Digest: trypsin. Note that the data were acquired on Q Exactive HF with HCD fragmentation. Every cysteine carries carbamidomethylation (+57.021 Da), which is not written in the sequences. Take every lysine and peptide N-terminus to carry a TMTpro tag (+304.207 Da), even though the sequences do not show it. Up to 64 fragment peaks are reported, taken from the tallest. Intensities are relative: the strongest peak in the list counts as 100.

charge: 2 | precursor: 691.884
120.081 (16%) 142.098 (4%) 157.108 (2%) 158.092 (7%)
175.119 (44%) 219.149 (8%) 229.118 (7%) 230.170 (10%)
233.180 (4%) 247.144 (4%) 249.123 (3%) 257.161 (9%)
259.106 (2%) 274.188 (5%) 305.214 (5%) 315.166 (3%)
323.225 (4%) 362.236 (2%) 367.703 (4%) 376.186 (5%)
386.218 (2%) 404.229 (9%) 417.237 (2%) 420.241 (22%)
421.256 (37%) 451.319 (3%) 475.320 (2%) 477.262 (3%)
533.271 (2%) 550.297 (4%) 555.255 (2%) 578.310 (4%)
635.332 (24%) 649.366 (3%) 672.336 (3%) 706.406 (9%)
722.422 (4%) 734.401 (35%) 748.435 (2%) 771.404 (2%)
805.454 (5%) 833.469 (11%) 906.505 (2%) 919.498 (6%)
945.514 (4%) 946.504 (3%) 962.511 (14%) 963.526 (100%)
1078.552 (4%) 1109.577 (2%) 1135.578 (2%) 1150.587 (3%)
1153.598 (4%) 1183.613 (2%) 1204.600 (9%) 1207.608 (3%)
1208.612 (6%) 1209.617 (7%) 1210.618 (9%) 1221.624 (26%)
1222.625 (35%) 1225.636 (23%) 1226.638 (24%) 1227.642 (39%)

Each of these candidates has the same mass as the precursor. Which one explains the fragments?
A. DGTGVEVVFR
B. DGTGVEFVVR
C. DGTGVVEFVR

C: DGTGVVEFVR. Series b and y, matched ions: 13 for A, 13 for B and 17 for C.

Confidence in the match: 0.99
Interpreted peaks: 175.12: y1, 274.19: y2, 421.26: y3, 550.30: y4, 649.37: y5, 748.44: y6, 805.45: y7, 906.51: y8, 963.53: y9, 420.24: b1, 477.26: b2, 578.31: b3, 635.33: b4, 734.40: b5, 833.47: b6, 962.51: b7, 1109.58: b8, 157.11: y1-H2O, 158.09: y1-NH3, 257.16: y2-NH3, 404.23: y3-NH3, 533.27: y4-NH3, 945.51: y9-H2O, 946.50: y9-NH3, 706.41: a5, 219.15: int. FV-CO, 229.12: int. VE, 247.14: int. FV, 315.17: int. GTGV, 376.19: int. VEF, 120.08: imm. F, 305.21: cleaved tag